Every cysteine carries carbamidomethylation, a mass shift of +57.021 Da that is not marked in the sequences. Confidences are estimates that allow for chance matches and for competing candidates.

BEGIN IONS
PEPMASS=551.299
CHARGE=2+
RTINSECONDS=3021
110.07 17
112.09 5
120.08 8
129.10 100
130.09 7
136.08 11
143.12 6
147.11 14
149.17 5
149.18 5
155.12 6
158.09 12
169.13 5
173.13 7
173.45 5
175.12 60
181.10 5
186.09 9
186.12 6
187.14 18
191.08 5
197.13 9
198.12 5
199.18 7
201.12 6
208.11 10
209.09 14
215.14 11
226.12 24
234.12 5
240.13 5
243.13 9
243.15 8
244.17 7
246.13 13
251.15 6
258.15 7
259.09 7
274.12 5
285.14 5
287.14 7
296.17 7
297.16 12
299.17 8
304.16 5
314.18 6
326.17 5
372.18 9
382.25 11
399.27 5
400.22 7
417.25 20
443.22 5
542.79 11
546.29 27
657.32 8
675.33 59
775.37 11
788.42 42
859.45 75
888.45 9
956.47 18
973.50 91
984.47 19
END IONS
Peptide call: KNAIEELER
Match confidence: near certain, 99%
Formula: C46H80N14O17; Intensity explained: 59%; Bonds covered: 8 of 8; Organism: Fusobacterium nucleatum; Order not fixed by the main ion series: none
Fragment matches: [(112.09, "R-NH3 immonium"), (158.09, "y1-NH3"), (175.12, "y1"), (186.09, "int NA"), (215.14, "int IE-CO"), (226.12, "b2-NH3"), (243.13, "int IE"), (243.15, "b2"), (259.09, "int EE"), (287.14, "y2-NH3"), (296.17, "b3-H2O"), (297.16, "b3-NH3"), (299.17, "int NAI"), (304.16, "y2"), (314.18, "b3"), (372.18, "int IEE"), (400.22, "y3-NH3"), (417.25, "y3"), (443.22, "int AIEE"), (542.79, "p-NH3++"), (546.29, "y4"), (657.32, "y5-H2O"), (675.33, "y5"), (788.42, "y6"), (859.45, "y7"), (956.47, "y8-NH3"), (973.50, "y8")]

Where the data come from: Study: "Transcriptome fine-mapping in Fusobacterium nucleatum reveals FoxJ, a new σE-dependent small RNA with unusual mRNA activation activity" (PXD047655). Organism of origin: Fusobacterium nucleatum subsp. nucleatum ATCC 23726. Experimental condition: strain: ATCC 23726; material: cells; genome: NZ_CP028109.1. Enzyme used for proteolysis: trypsin. The instrument was Orbitrap Fusion, and the fragmentation method was HCD.